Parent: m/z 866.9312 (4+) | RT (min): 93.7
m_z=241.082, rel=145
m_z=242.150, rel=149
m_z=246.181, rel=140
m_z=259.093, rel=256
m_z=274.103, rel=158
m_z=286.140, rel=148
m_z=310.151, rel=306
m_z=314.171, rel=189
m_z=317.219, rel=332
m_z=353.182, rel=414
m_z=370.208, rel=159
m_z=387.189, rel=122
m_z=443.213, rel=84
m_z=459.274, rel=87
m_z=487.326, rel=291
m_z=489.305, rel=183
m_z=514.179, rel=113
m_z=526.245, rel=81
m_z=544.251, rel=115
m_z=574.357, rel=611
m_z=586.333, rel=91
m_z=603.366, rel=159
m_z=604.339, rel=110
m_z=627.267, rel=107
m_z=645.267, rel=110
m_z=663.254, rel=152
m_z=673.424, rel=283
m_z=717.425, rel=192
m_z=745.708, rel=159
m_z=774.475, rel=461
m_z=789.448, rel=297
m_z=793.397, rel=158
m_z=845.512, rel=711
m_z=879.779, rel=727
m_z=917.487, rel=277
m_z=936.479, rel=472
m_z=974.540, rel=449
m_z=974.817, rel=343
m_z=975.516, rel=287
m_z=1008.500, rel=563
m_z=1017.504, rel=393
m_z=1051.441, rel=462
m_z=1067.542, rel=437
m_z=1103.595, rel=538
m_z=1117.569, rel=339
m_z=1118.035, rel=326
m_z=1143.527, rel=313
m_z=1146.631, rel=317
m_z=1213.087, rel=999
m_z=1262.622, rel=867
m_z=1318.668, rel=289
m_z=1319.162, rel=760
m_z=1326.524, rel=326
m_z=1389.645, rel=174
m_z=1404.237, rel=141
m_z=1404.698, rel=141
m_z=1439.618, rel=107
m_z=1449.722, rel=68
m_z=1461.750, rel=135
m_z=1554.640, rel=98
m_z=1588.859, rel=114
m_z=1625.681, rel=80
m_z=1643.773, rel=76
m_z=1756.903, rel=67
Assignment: LAEETDGIIVSNDQFRDLAEESDKWMAIIR
Reliability: 0.60
Precursor neutral mass: 3463.696 Da
Peak identities:
* 314.171 = b3+
* 443.213 = b4+
* 459.274 = y7++
* 526.245 = b5-H2O+
* 586.333 = y5-NH3+
* 603.366 = y5+
* 789.448 = y6+
* 1318.668 = y22++
* 1319.162 = y22++ M+1
Probably mixed in: TAHSFEQVLTDITEAIKLDSGVVK (3+), giving y2+ 246.181, b3+ 310.151, y5+ 489.305, b5+ 544.251, y8+ 845.512

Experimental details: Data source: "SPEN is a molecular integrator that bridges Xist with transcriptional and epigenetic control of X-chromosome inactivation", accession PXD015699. Sample species: Mus musculus. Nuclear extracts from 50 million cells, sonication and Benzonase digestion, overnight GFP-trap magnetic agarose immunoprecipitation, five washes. The sample: material: nuclear extract; extract: GFP-trap immunoprecipitate. The peptides result from digestion with trypsin. Spectra were recorded on Q Exactive HF-X using HCD fragmentation.